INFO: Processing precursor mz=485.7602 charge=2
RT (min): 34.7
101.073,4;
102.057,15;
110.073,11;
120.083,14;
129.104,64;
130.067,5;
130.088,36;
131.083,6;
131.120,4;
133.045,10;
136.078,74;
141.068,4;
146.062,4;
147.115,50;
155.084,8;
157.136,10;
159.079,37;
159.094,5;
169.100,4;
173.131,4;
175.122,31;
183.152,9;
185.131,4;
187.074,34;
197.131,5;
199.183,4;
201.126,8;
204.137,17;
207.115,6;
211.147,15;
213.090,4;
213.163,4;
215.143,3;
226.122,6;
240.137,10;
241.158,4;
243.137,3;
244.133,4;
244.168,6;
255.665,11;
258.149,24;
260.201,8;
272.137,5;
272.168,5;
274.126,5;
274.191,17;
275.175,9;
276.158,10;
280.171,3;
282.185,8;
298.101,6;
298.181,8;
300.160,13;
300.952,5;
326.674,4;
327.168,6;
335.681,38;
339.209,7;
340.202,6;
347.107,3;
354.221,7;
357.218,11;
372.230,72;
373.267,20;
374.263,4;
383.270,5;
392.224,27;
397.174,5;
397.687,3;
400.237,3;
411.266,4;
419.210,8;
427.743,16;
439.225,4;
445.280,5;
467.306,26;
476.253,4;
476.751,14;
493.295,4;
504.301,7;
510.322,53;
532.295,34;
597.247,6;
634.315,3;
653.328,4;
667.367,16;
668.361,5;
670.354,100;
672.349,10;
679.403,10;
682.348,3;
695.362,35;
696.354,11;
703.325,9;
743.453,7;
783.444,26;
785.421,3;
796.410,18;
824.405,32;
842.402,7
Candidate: RDFLYEK
Estimated probability: 0.90
Precursor error: +14.3 ppm
Cleavages seen: 5 of 6
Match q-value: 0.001
Stretches of unproven order: R1-D2
Ions assigned: 136.078 Y immonium, 129.104 y1-H2O, 147.115 y1, 130.088 y1-NH3, 695.362 b5, 532.295 b4, 824.405 b6, 258.149 y2-H2O, 796.410 a6, 667.367 a5, 102.057 E immonium, 476.751 precursor-H2O 2+, 120.083 F immonium, 276.158 y2, 419.210 b3, 504.301 a4, 272.137 b2, 439.225 y3, 682.348 y5-NH3

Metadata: Protease: trypsin. These are HCD spectra acquired on Q Exactive HF-X.